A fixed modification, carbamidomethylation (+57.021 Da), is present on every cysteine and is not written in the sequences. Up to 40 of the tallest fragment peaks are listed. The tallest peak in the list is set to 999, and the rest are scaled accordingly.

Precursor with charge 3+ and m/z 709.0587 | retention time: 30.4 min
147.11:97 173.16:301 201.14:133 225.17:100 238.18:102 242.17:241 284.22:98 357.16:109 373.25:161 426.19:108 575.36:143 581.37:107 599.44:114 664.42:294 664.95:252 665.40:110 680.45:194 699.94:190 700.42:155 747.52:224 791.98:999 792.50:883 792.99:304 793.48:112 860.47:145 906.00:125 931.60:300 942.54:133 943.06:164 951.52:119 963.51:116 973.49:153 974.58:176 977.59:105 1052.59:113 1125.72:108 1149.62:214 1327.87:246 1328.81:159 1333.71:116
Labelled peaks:
147.11 → y_1
599.44 → y_5
1327.87 → y_11
664.42 → y_11(2+)
791.98 → y_14(2+)
942.54 → y_17(2+)
242.17 → b_2
357.16 → b_3
581.37 → y_5-18
225.17 → b_2-17
426.19 → b_4-18
699.94 → y_12(2+) or b_13(2+)
1328.81 → y_11 13C
Best match: LQDSVPSAPFEQVKPIIEK (0.90)
Modifications: none; Theoretical neutral mass: 2124.1467 Da; Share of listed intensity explained: 36%; Bonds covered: 6 of 18; Protein: ABC-1 domain protein (Nmar_1709, A9A2S8); Residues: 83-101; Organism: Nitrosopumilus maritimus; Precursor neutral mass: 2124.154 Da

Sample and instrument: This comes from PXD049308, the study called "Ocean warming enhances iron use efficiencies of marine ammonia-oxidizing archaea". Sample species: Nitrosopumilus maritimus SCM1. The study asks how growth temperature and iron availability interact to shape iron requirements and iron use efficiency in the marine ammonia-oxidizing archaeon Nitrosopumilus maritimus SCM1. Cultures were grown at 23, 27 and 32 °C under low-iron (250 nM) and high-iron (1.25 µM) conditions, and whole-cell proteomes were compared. The sample: strain: SCM1; material: whole cells; medium: trace metal clean medium with 1 mM ammonia. The protease here was trypsin. The instrument in this experiment was Orbitrap Fusion. Low-resolution MS/MS; allow 0.5 m/z on fragment masses.